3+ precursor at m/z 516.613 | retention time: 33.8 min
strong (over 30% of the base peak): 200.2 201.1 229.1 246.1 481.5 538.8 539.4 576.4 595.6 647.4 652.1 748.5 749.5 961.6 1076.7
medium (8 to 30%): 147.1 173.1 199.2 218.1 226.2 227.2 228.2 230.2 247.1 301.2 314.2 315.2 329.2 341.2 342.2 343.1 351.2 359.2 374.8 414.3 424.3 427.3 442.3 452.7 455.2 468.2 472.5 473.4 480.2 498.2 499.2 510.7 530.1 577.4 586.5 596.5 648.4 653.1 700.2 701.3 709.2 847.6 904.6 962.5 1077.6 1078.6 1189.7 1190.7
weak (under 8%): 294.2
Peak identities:
147.1: y1+
294.2: y2+
351.2: y3+
576.4: y5+
647.4: y6+
748.5: y7+
374.8: y7++
847.6: y8+
424.3: y8++
904.6: y9+
452.7: y9++
961.6: y10+
481.5: y10++
1076.7: y11+
538.8: y11++
1189.7: y12+
595.6: y12++
652.1: y13++
709.2: y14++
246.1: b2+
359.2: b3+
586.5: y12-H2O++
341.2: b3-H2O+
442.3: b9-H2O++
218.1: a2+
342.2: b3-NH3+ or b7-H2O++
701.3: b7+ or b14++
510.7: parent-H2O+++
577.4: y5+ isotope
648.4: y6+ isotope
749.5: y7+ isotope
962.5: y10+ isotope
1077.6: y11+ isotope
1190.7: y12+ isotope
Likeliest peptide: MNIIDGGVTAPKGFK (very high)
Modifications: none | Chemical formula: C69H114N18O20S | Calculated monoisotopic mass: 1546.8177 Da | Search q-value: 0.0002 | Protein: Arginine biosynthesis bifunctional protein ArgJ (argJ, B8I410) | Protein positions: 1-15 | Precursor neutral mass: 1546.817 Da

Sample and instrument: The sample: organism: Ruminiclostridium cellulolyticum + Desulfovibrio vulgaris + Methanospirillum hungatei + Methanosaeta concilii; strain: H10 + Hildenborough + JF-1 + GP6; material: cells (quad-culture cell pellet); medium: modified VM medium with 10 g/L cellulose. Digestion: trypsin. MS instrument: LTQ Orbitrap Elite | fragmentation: HCD. Fragment tolerance: 0.5 m/z.